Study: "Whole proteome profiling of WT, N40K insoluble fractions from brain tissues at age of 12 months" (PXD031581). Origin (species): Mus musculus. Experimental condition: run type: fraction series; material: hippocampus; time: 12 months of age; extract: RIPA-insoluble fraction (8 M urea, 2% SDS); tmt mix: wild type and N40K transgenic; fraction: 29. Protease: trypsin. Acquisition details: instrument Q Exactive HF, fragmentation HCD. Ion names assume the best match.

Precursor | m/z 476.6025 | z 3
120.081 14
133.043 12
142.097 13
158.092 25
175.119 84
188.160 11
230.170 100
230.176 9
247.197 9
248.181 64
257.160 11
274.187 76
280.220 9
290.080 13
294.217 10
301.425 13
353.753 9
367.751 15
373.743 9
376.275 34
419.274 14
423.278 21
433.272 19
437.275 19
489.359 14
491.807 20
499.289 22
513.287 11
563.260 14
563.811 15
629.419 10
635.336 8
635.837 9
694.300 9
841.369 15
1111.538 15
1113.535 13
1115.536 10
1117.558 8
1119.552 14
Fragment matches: 120.08 = imm. F; 133.04 = imm. C(cam); 158.09 = y1-NH3; 175.12 = y1; 230.17 = whole tag; 257.16 = y2-NH3; 274.19 = y2; 294.22 = b1²⁺; 367.75 = b2²⁺; 433.27 = b3²⁺; 513.29 = b4²⁺; 563.26 = y4; 694.30 = y5; 841.37 = y6
Best candidate: [TMT6plex]-K[TMT6plex]FMC[Carbamidomethyl]EVR
Reliability: confident
Calculated monoisotopic mass: 1426.7831 Da; Mass error: +1.8 ppm; Explained intensity: 50%; Cleavages seen: 6 of 6; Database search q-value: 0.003; Neutral mass: 1426.786 Da; Peptide ends: one end was not made by the enzyme